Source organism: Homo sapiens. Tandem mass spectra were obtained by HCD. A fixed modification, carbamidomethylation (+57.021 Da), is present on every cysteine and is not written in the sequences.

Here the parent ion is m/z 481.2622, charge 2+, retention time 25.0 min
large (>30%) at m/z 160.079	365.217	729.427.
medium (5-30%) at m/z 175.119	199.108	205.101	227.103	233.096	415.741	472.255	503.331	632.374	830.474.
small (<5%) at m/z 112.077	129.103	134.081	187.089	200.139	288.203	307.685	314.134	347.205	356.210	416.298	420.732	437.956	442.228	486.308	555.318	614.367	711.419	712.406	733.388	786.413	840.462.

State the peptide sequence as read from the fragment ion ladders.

With a charge of 2+, the precursor at m/z 481.2622 amounts to 960.510 Da as a neutral molecule.

y-ion series, C-terminus onward, starting at 19.018 (water plus a proton):
y1 175.119: +156.101 = R
y2 288.203: +113.084 = L/I
y3 416.298: +128.095 = K
y4 503.331: +87.033 = S
y5 632.374: +129.043 = E
y6 729.427: +97.053 = P
y7 830.474: +101.047 = T
How far from the last y ion to MH+? 131.04 = M

The matched peptide reads MTPESKIR and has a calculated mass of 960.506 Da. These steps cannot tell L from I.

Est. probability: 0.99
Assigned peaks: 175.119 is y1, 288.203 is y2, 416.298 is y3, 503.331 is y4, 632.374 is y5, 729.427 is y6, 365.217 is y6 2+, 830.474 is y7, 415.741 is y7 2+, 233.096 is b2, 486.308 is y4-NH3, 614.367 is y5-H2O, 307.685 is y5-H2O 2+, 711.419 is y6-H2O, 712.406 is y6-NH3, 356.210 is y6-H2O 2+, 205.101 is a2, 472.255 is prec-H2O 2+, 199.108 is int. TP, 227.103 is int. PE, 314.134 is int. PES, 442.228 is int. PESK, 555.318 is int. PESKI